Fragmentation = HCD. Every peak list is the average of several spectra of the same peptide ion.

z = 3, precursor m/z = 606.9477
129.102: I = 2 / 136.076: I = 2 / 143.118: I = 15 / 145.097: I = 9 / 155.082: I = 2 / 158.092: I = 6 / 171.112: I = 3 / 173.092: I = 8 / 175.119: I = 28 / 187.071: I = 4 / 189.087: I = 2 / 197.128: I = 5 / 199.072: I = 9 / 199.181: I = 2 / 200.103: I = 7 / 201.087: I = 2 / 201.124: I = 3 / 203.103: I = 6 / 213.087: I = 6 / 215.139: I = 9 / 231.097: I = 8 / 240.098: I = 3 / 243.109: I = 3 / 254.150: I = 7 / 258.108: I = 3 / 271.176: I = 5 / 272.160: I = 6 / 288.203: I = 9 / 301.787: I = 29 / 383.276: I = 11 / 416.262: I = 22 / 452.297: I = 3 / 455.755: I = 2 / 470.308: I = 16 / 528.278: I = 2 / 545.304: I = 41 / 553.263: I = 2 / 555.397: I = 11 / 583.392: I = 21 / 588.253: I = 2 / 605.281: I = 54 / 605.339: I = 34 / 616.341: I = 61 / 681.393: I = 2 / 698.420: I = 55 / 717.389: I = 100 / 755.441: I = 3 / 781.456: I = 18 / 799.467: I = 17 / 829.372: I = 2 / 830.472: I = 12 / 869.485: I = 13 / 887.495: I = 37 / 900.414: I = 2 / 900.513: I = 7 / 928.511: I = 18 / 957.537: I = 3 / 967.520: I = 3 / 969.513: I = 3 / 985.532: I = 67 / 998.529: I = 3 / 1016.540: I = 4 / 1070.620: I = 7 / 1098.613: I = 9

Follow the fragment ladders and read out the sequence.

The 3+ precursor at m/z 606.9477 corresponds to a neutral mass of 1817.821 Da.

Stepping through the y ions from the C-terminus, beginning from water plus a proton (19.018):
y1 175.119: +156.101 = R
y2 288.203: +113.084 = L/I
y3 416.262: +128.059 = Q
y4 545.304: +129.042 = E
y5 616.341: +71.037 = A
y6 717.389: +101.048 = T
y7 830.472: +113.083 = L/I
y8 887.495: +57.023 = G
y9 1016.540: +129.045 = E
From the final y ion to the whole peptide (MH+): 802.29 = a gap, not read here

Combined: [802.29]EGLTAEQLR. These steps give only the mass of each gap. Each L may be isoleucine.

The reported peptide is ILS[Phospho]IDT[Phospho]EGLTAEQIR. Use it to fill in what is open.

Gap 802.29 -> ILS[Phospho]IDT[Phospho] (802.292)
Total: 1817.821 Da calculated, 1817.821 Da from the precursor.

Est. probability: 99%
Annotated peaks: 717.389 = y6, 616.341 = y5, 545.304 = y4, 887.495 = y8, 175.119 = y1, 416.262 = y3, 869.485 = y8-H2O, 830.472 = y7, 288.203 = y2, 254.150 = int. GLT-H2O, 158.092 = y1-NH3, 272.160 = int. GLT, 271.176 = y2-NH3, 1016.540 = y9, 998.529 = y9-H2O, 528.278 = y4-NH3, 199.181 = a2